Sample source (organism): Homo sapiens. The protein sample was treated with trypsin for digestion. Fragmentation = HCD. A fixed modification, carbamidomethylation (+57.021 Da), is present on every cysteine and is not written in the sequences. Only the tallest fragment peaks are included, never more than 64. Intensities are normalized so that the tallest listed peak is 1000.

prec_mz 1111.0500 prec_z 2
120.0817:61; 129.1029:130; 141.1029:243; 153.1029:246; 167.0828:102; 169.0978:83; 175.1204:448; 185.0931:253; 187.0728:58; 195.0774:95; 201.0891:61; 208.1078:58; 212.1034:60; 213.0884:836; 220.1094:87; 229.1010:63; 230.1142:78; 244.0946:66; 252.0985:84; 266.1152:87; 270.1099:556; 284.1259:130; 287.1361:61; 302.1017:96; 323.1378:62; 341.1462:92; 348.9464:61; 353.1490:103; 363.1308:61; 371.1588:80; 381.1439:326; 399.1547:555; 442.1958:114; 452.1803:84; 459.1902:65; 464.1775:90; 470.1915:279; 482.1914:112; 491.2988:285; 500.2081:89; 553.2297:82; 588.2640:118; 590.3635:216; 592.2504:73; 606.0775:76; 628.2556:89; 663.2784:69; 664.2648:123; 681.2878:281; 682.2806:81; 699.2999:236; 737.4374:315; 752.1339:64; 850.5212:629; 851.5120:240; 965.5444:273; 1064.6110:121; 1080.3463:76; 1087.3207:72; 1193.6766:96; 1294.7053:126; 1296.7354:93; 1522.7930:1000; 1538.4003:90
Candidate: APDGETQPMTEVDLFVSTKR
Probability: 0.99
PTMs: none | Elemental formula: C95H153N25O34S | Calculated mass: 2220.0732 Da | Mass error: +5.5 ppm | Share of listed intensity explained: 72% | Bonds covered: 14 of 19 | Neutral mass: 2220.085 Da | Stretches of unproven order: A1-P2, T6-Q7, P8-M9, S17-K19
Fragment ions:
m/z 120.0817: F immonium
m/z 141.1029: a2
m/z 169.0978: b2
m/z 175.1204: y1
m/z 185.0931: internal PD-CO
m/z 187.0728: internal GE
m/z 212.1034: internal TQ-H2O
m/z 213.0884: internal PD
m/z 229.1010: internal PM
m/z 230.1142: internal TQ
m/z 266.1152: b3-H2O
m/z 270.1099: internal PDG
m/z 284.1259: b3
m/z 302.1017: internal DGE
m/z 323.1378: b4-H2O
m/z 341.1462: b4
m/z 399.1547: internal PDGE
m/z 442.1958: a5
m/z 452.1803: b5-H2O
m/z 459.1902: internal PMTE
m/z 470.1915: b5
m/z 491.2988: y4
m/z 553.2297: b6-H2O
m/z 590.3635: y5
m/z 681.2878: b7-H2O
m/z 682.2806: b7-NH3
m/z 699.2999: b7
m/z 737.4374: y6
m/z 850.5212: y7
m/z 965.5444: y8
m/z 1064.6110: y9
m/z 1193.6766: y10
m/z 1294.7053: y11
m/z 1522.7930: y13